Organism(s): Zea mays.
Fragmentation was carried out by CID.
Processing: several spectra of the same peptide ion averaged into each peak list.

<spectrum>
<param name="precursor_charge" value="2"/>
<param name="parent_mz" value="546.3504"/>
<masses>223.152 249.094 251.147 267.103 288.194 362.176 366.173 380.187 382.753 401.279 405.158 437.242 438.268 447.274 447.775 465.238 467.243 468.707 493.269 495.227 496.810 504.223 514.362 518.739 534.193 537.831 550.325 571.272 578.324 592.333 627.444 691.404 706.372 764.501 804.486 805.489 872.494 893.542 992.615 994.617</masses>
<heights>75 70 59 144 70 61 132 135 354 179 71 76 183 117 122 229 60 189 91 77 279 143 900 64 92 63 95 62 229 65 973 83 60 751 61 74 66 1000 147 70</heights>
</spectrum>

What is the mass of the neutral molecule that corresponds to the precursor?
Neutral mass = 2 × (m/z − 1.00728) = 1090.686 Da.

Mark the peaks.
288.194 (y_2+), 401.279 (y_3+), 514.362 (y_4+), 627.444 (y_5+), 764.501 (y_6+), 382.753 (y_6++), 893.542 (y_7+), 447.274 (y_7++), 992.615 (y_8+), 496.810 (y_8++), 465.238 (b_4+), 578.324 (b_5+), 691.404 (b_6+), 804.486 (b_7+), 438.268 (y_7-H2O++), 437.242 (a_4+), 550.325 (a_5+), 537.831 (precursor-NH3++), 223.152 (int. HI-CO), 249.094 (int. EH-H2O), 251.147 (int. HI), 267.103 (int. EH), 362.176 (int. EHI-H2O), 366.173 (int. VEH), 380.187 (int. EHI), 493.269 (int. EHII), 447.775 (y_7++ isotope)

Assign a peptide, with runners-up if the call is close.
VVEHIILLR
Est. probability: 0.99

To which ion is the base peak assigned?
The peak at m/z 893.542 is the ion y_7+, which here means the last 7 residues (EHIILLR), charge 1+.